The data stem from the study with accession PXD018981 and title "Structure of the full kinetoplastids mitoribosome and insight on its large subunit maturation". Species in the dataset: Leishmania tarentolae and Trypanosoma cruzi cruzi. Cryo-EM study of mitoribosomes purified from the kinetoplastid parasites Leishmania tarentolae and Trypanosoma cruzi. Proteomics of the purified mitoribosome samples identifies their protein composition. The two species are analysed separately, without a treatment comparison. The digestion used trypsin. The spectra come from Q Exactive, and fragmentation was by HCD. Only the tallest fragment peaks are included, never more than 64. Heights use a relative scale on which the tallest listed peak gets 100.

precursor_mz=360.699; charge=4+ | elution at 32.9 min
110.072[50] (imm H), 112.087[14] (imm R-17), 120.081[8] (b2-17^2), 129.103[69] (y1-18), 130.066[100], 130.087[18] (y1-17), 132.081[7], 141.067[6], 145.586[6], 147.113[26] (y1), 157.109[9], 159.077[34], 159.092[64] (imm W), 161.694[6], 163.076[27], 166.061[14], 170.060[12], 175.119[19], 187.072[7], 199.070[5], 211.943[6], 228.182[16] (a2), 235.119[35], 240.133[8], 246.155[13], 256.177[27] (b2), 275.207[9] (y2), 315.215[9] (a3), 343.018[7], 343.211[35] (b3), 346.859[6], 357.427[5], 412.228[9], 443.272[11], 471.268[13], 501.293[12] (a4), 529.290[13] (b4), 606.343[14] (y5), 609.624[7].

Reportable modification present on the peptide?
No, none to report.

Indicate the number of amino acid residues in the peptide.
A total of 12 residues.

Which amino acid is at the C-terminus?
Lysine, i.e. K.

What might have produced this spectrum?
* RVSWAPHTTEKK (99%)

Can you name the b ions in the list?
b2, b3 and b4.

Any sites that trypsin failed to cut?
2 (after R1 and K11).

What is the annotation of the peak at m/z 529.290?
m/z: 529.290 | Ion: b4 | Description: the first 4 residues (RVSW), charge 1+